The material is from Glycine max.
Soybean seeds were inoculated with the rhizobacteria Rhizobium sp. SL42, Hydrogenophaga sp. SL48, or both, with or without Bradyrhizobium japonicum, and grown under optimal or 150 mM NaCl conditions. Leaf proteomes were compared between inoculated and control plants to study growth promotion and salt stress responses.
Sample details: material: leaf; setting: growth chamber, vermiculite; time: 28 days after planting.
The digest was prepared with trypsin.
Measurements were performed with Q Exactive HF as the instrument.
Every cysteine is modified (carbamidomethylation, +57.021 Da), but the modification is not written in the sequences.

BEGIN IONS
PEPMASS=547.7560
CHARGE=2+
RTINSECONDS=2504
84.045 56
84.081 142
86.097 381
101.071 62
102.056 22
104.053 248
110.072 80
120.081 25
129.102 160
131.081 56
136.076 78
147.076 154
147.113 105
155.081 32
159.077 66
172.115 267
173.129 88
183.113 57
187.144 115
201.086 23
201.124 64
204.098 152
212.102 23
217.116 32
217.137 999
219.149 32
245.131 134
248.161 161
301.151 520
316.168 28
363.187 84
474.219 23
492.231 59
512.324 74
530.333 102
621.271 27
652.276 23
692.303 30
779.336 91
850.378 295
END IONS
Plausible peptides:
#1 MIASAEEDTK (0.99)
Molecular formula: C44H75N11O19S; Matched intensity: 62%; Backbone bonds with an ion: 8 of 9; From protein: Alkyl transferase (LOC100789922, I1MBA3); Residues whose order the peaks leave open: M1-I2
Marked peaks:
ion	m/z
y1	147.113
y2	248.161
y3	363.187
y4	492.231
y5	621.271
y6	692.303
y7	779.336
y8	850.378
b2	245.131
b3	316.168
y1-H2O	129.102
y4-H2O	474.219
a2	217.137
internal-AS-CO	131.081
internal-AS	159.077
internal-AE	201.086
E-H2O immonium	84.045
K-NH3 immonium	84.081
L/I immonium	86.097
E immonium	102.056
M immonium	104.053